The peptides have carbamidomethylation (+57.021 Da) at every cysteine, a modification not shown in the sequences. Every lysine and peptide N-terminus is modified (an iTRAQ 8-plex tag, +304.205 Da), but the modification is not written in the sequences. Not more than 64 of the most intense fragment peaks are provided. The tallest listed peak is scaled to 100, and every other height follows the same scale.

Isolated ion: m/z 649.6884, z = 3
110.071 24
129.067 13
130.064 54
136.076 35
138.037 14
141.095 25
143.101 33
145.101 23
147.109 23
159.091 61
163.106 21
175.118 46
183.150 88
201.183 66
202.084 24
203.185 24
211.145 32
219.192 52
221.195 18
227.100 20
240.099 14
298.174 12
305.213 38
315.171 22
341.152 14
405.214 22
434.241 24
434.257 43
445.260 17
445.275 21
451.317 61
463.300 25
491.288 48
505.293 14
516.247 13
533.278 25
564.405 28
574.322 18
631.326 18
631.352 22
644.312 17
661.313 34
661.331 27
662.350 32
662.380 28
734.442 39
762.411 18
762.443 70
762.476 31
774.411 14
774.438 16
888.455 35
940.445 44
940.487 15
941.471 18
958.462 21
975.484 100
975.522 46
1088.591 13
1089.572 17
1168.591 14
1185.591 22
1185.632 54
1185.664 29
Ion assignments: 175.12 [y1 +R] | 405.21 [y3 +TE] | 533.28 [y4 +Q] | 661.33 [y5 +Q] | 774.41 [y6 +L] | 888.46 [y7 +N] | 975.48 [y8 +S] | 1088.59 [y9 +L] | 1185.63 [y10 +P] | 491.29 [b1 +W] | 762.44 [b4 +TGI] | 516.25 [y4-17] | 644.31 [y5-17] | 958.46 [y8-17] | 1168.59 [y10-17] | 574.32 [b2-18] | 631.35 [b3-18] | 463.30 [a1] | 298.17 [PLS internal] | 159.09 [immonium W] | 305.21 [intact tag]
Plausible peptides:
- WTGIPLSNLQQTER | secure, 99%
PTMs: only the fixed ones | Share of listed intensity explained: 36% | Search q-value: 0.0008 | Measured neutral mass: 1946.043 Da

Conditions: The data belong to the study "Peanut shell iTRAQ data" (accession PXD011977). The sample was prepared from Arachis hypogaea. The sample: run type: fraction series; material: shell; extract: high-pH reversed-phase peptide fraction; itraq channels: mixed treatment conditions. Peptides were generated by digestion with trypsin. Source instrument: TripleTOF 5600.